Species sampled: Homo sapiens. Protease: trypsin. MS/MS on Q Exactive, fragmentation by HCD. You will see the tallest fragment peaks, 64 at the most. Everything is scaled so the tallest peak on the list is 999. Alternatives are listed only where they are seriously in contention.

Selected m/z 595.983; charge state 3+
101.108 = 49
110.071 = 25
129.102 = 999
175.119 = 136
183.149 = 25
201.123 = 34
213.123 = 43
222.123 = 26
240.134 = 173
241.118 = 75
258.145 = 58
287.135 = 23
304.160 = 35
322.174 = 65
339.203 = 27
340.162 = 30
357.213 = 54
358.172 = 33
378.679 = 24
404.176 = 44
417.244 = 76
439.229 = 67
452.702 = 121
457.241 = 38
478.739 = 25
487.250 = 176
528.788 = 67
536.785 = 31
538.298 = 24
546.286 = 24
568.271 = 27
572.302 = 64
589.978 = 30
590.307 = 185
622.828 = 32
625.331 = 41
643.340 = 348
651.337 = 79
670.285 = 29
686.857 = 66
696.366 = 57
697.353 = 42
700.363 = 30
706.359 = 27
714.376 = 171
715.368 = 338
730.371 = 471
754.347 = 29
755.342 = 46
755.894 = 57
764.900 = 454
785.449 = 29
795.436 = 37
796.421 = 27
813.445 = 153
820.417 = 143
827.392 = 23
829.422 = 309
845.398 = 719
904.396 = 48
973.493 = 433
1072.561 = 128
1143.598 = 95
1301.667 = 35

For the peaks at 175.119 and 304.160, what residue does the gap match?
The residue matching the gap of 129.041 is glutamate (E), residue mass 129.043.

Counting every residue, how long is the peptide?
The peptide is 17 residues long.

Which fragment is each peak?
a1 101.108
y1 175.119
b2-18 240.134
b2-17 241.118
b2 258.145
y2-17 287.135
y2 304.160
b7(2+) 322.174
b3-18 339.203
b3 357.213
y3 417.244
y8-17(2+) 478.739
y8(2+) 487.250
b11(2+) 528.788
y9(2+) 536.785
y4 546.286
b12(2+) 572.302
precursor-18(3+) 589.978
precursor-17(3+) 590.307
y11(2+) 622.828
b7-18 625.331
b7 643.340
y12(2+) 651.337
y13(2+) 686.857
b8-18 696.366
b8-17 697.353
y14-18(2+) 706.359
b8 714.376
y14(2+) 715.368
y6 730.371
y15-18(2+) 755.894
y15(2+) 764.900
a9 785.449
b9-18 795.436
b9-17 796.421
b9 813.445
y16-18(2+) 820.417
y7-18 827.392
y16(2+) 829.422
y7 845.398
y8 973.493
y9 1072.561
b12 1143.598
y12 1301.667

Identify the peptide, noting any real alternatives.
KEVGAGTAVKDSPEIER 0.99

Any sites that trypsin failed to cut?
2, namely after K1 and K10.

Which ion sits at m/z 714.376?
It is b8 at m/z 714.376: the first 8 residues (KEVGAGTA), charge 1+.

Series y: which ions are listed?
y1, y2, y3, y4, y6, y7, y8, y9, y11, y12, y13, y14, y15 and y16.